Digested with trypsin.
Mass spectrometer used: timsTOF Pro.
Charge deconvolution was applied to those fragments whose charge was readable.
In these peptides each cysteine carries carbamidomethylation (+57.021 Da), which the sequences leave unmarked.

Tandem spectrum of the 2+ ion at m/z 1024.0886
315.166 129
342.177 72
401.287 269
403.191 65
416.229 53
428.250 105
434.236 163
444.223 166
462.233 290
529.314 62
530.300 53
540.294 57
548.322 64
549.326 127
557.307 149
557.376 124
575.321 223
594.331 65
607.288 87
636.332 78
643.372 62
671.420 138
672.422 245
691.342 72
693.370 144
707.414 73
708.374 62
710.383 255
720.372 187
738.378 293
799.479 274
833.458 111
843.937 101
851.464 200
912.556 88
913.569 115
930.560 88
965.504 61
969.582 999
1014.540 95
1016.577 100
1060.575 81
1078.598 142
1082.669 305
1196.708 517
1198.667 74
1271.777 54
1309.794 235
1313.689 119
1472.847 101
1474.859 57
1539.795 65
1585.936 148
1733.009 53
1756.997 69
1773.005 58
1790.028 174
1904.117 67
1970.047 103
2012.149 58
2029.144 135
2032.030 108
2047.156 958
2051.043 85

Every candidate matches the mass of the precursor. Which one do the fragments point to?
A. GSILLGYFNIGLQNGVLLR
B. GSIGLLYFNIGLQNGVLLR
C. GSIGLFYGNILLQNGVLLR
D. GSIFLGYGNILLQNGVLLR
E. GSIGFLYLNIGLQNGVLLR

Best fit: E

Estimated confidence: very strong
Fragment annotation:
- y3, 401.287
- y5, 557.376
- y6, 671.420
- y7, 799.479
- y8, 912.556
- y9, 969.582
- y10, 1082.669
- y11, 1196.708
- y12, 1309.794
- y13, 1472.847
- y14, 1585.936
- y15, 1733.009
- y16, 1790.028
- b4, 315.166
- b5, 462.233
- b6, 575.321
- b7, 738.378
- b8, 851.464
- b9, 965.504
- b10, 1078.598
- y16-NH3, 1773.005
- b5-H2O, 444.223
- b6-H2O, 557.307
- b7-H2O, 720.372
- b8-H2O, 833.458
- b10-H2O, 1060.575
- a5, 434.236
- a7, 710.383
- precursor, 2047.156